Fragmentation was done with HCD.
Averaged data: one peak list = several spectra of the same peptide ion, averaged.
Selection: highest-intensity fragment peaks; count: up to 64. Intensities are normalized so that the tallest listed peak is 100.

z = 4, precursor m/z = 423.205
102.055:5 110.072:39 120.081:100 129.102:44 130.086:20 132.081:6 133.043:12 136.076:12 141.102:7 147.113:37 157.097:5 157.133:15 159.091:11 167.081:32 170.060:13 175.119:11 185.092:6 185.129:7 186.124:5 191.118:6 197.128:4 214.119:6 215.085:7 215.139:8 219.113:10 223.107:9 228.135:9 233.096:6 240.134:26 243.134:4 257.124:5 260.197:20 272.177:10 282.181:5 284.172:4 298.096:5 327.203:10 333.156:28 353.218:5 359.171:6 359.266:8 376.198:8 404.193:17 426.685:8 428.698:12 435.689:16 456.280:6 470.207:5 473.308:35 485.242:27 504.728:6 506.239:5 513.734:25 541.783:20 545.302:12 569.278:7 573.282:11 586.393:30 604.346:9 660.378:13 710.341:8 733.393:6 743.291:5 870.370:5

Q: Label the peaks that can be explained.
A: y1 = 147.113; y2 = 284.172; y5 = 573.282; y6 = 710.341; y7 = 870.370; y7^2+ = 435.689; y9^2+ = 513.734; b2 = 219.113; b3 = 333.156; b4 = 404.193; y1-H2O = 129.102; y1-NH3 = 130.086; y7-H2O^2+ = 426.685; y9-H2O^2+ = 504.728; a2 = 191.118; a4 = 376.198; int. GV = 157.097; int. ANA = 257.124; int. C(cam)H = 298.096; H immonium = 110.072; F immonium = 120.081; C(cam) immonium = 133.043

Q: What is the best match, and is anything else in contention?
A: FANAFLGVC(cam)HSMAHK, probability 0.99

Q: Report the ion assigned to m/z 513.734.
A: Peak m/z 513.734 -> y9^2+: the last 9 residues (GVCHSMAHK), charge 2+.

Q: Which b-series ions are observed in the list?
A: b2, b3 and b4.

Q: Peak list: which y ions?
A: y1, y2, y5, y6, y7 and y9.